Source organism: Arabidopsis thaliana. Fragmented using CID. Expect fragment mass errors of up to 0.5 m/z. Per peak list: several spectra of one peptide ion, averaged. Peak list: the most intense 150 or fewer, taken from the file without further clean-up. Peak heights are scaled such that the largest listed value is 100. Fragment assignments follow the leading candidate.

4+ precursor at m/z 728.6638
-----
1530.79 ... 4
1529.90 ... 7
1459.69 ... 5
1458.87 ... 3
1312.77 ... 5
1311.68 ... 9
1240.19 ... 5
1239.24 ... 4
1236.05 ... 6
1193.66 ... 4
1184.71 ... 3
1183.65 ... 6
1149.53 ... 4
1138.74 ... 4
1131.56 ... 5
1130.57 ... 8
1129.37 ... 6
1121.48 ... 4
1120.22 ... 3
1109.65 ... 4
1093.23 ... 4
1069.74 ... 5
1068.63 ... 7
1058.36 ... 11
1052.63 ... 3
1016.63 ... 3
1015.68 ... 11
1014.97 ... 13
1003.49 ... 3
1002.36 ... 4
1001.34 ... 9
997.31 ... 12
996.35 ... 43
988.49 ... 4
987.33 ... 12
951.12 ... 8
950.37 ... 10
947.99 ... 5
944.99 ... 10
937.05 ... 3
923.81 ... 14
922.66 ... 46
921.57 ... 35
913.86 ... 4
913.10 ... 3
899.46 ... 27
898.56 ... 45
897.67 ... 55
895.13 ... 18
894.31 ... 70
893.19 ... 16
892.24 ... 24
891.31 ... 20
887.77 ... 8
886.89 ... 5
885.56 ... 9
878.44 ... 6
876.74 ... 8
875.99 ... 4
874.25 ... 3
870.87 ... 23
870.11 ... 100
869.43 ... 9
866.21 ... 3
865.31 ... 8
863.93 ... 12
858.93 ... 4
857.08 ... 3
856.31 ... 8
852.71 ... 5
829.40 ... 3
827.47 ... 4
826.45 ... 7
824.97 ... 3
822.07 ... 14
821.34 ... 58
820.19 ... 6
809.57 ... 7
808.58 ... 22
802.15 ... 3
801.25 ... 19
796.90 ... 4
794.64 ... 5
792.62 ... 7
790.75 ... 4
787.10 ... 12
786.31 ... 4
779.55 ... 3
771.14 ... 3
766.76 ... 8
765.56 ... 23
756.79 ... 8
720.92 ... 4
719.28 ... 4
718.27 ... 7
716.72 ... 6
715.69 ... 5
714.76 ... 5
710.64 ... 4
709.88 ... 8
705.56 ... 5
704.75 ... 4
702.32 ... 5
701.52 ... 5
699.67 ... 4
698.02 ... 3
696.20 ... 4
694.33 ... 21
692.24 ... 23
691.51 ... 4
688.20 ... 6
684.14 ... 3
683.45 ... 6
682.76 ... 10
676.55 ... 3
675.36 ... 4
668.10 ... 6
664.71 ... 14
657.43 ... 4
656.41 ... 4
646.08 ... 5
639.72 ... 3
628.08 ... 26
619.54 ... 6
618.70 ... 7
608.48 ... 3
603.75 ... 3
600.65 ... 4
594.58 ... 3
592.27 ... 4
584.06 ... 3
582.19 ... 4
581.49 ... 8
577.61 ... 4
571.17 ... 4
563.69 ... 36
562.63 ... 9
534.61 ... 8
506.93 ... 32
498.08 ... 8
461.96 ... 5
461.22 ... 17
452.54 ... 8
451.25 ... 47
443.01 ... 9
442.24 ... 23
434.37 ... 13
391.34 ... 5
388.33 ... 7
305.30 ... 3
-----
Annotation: y1 +K(itraq8) 451.25; y2 2+ +K(itraq8) 442.24; y3 2+ +E 506.93; y4 2+ +L 563.69; y5 2+ +E 628.08; y6 2+ +Q 692.24; y8 2+ +FA 801.25; y10 2+ +DQ 922.66; y11 2+ +F 996.35; y11 3+ 664.71; b2 +(itraq8)-EF 581.49; b3 +I 694.33; b4 +N 808.58; b5 +I 921.57; b6 +F 1068.63; b7 +D 1183.65; b8 +Q 1311.68; b9 +F 1458.87; b10 +A 1529.90; b10 2+ 765.56; b12 2+ +QE 894.31; b13 2+ +L 950.37; b14 2+ +E 1014.97; b1 or y1-NH3 434.37; b4 isotope 809.57; b6 isotope 1069.74; b7 isotope 1184.71; b8 isotope 1312.77; b10 isotope 1530.79
Peptide matches:
- (itraq8)-EFINIFDQFAQELEK(itraq8)K(itraq8), probability 99%
Order not shown by the fragments: E1-F2